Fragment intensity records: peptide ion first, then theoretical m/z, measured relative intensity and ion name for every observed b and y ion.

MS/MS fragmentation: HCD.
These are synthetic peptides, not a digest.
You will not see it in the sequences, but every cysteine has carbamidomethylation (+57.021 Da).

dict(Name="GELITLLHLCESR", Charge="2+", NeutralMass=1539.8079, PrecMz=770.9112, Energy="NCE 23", mz_array=[175.1190,187.0713,262.1510,300.1554,391.1936,413.2395,514.2871,551.2242,564.7952,621.3372,627.3712,664.3083,677.8792,742.4005,801.3672,877.5142,914.4512,990.5983,1027.5353,1128.5830,1150.6289,1241.6671,1279.6715], intensity_array=[8,2,28,37,4,14,21,28,35,21,28,32,32,17,100,19,62,18,26,50,3,8,23], ion=["y1","b2","y2","b3","y3","b4","b5","y4","y9++","y10++","b6","y5","y11++","y12++","y6","b8","y7","b9","y8","y9","b10","y10","b11"])

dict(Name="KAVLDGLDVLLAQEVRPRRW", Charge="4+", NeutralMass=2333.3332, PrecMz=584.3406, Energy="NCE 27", mz_array=[200.1394,205.0972,290.5121,299.2078,406.7292,412.2918,437.5862,456.2635,475.2809,508.3037,512.8055,527.3188,546.6460,563.8151,584.3402,584.3407,599.3336,603.3478,641.6901,655.8757,679.3848,712.4077,712.4177,736.0867,761.9519,812.4512,819.4653,904.5181,911.5197,962.0316,1018.5736,1024.6038], intensity_array=[1,1,1,1,1,1,1,1,1,1,1,1,1,1,100,100,1,1,2,2,4,6,6,6,1,1,1,1,1,1,1,1], ion=["b2","y1","y6+++","b3","b8++","b4","y10+++","b9++","y11+++","y12+++","b10++","b5","y13+++","y8++","b6","y14+++","y9++","y15+++","y16+++","y10++","y17+++","y18+++","y11++","y19+++","y12++","b8","y13++","y15++","b9","y16++","y17++","b10"])

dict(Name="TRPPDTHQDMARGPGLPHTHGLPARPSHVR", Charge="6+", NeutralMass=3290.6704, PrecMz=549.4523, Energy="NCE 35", mz_array=[175.1190,251.1489,258.1561,298.1692,403.2012,409.5670,443.2496,460.2647,467.2305,521.2868,524.7440,539.9232,545.3174,567.2885,577.6179,595.3311,613.8469,664.3707,668.3362,689.3376,732.9002,781.4266,809.3812,865.9232], intensity_array=[34,9,16,5,10,35,11,26,4,14,10,10,80,100,18,23,52,30,24,6,9,7,15,27], ion=["y1","y6+++","b2","y5++","b7++","y11+++","y12+++","y8++","b8++","y14+++","b9++","b15+++","y10++","b5","b16+++","y5","y11++","y12++","b6","b19+++","y13++","y14++","b15++","b16++"])

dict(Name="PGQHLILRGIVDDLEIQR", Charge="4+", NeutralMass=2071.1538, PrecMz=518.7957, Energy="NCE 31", mz_array=[155.0815,175.1190,208.6344,210.6031,267.1452,273.1557,283.1401,303.1775,323.6872,324.8628,329.6978,362.5575,395.5803,416.2616,420.1990,433.9226,458.2798,472.2649,486.7905,509.9596,533.2831,543.3326,545.3042,592.8668,597.3476,646.3671,650.3802,657.3622,658.3882,659.0410,707.8937,713.9042,759.4512,764.4357,770.4463,773.4152,826.9883,828.9570,888.4421,895.5178,915.5523,1085.6578,1184.7262,1414.7802], intensity_array=[1,8,3,1,3,1,4,16,1,1,1,1,2,38,7,5,1,12,2,1,5,9,42,7,2,3,13,1,4,4,100,4,1,16,10,3,3,9,1,1,1,1,1,1], ion=["b2","y1","y3++","b4++","b5++","y4++","b3","y2","b6++","b9+++","y5++","b10+++","b11+++","y3","b4","b12+++","b8++","b13+++","b9++","b14+++","b5","b10++","y4","b11++","y15+++","b6","b12++","y11++","y5","y17+++","b13++","y12++","b7","b14++","y13++","y6","y14++","b15++","y7","y15++","b8","b10","b11","b13"])

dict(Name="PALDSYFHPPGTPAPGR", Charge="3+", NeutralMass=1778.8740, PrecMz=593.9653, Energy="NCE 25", mz_array=[169.0972,175.1190,249.1452,282.1812,329.1932,376.7061,397.2082,425.2325,466.2191,484.2402,493.7620,497.2831,514.7454,567.2961,642.3064,647.3035,648.8278,655.3522,692.3439,749.8573,752.4050,794.3719,806.3994,841.9179,849.4577,931.4308], intensity_array=[45,4,2,14,3,4,14,100,20,3,9,10,7,6,4,4,7,7,35,45,18,6,74,43,35,22], ion=["b2","y1","y5++","b3","y3","y8++","b4","y9++","b8++","b5","y10++","y5","b9++","y11++","b12++","b6","y12++","y7","y13++","y14++","y8","b7","y15++","y16++","y9","b8"])

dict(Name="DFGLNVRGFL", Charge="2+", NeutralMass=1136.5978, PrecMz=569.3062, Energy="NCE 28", mz_array=[132.1019,263.1026,279.1703,320.1241,336.1918,353.2057,409.7478,430.2247,433.2082,438.2585,492.2929,503.7589,511.7927,547.2511,591.3613,646.3195,705.4042,802.4206,818.4883,859.4421,875.5098,1006.5105], intensity_array=[8,34,2,56,1,1,3,1,5,2,16,1,5,2,17,2,72,4,16,4,100,6], ion=["y1","b2","y2","b3","y3","y6++","y7++","b8++","b4","y8++","y4","b9++","y9++","b5","y5","b6","y6","b7","y7","b8","y8","b9"])

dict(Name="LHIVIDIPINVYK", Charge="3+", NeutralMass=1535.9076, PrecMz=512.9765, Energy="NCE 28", mz_array=[147.1128,251.1503,288.6970,310.1761,346.2105,364.2343,367.2158,402.7525,409.2445,423.7578,451.2789,463.3027,523.2875,576.3868,636.3715,691.4138,733.4243,804.4978,846.5084,961.5353], intensity_array=[3,11,1,4,6,17,100,1,2,2,1,18,13,9,13,84,87,18,1,1], ion=["y1","b2","b5++","y2","b6++","b3","y6++","b7++","y3","y7++","b8++","b4","y4","b5","y5","b6","y6","b7","y7","y8"])

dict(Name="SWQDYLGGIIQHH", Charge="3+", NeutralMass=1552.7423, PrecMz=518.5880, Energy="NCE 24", mz_array=[156.0768,267.6428,274.1186,293.1357,324.1848,352.6956,381.2063,421.1942,437.7483,519.2800,534.2783,576.7935,640.8228,647.3624,680.2675,704.3839,761.4053,874.4894], intensity_array=[13,4,55,4,4,5,14,8,9,12,20,35,100,5,9,8,30,5], ion=["y1","y4++","b2","y2","y5++","y6++","y7++","y3","y8++","y9++","y4","y10++","y11++","y5","b5","y6","y7","y8"])

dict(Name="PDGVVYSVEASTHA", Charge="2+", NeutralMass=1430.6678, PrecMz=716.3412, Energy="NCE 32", mz_array=[213.0870,227.1139,270.1085,328.1616,369.1768,415.1936,468.2453,486.2307,615.2733,714.3417,801.3737,964.4371,1063.5055,1219.5953], intensity_array=[37,41,100,11,93,21,41,22,17,13,33,78,62,14], ion=["b2","y2","b3","y3","b4","y4","b5","y5","y6","y7","y8","y9","y10","y12"])

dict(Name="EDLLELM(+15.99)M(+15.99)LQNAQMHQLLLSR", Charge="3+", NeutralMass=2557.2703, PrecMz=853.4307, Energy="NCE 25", mz_array=[175.1190,245.0768,358.1609,471.2449,598.8320,600.2875,655.8535,719.8828,776.4249,849.9426,923.4603,980.0023,1035.9865,1044.5236,1101.0656,1125.6198,1157.6077], intensity_array=[18,18,39,9,8,7,17,18,23,26,70,81,7,100,32,19,8], ion=["y1","b2","b3","b4","y10++","b5","y11++","y12++","y13++","y14++","y15++","y16++","b17++","y17++","y18++","y9","y19++"])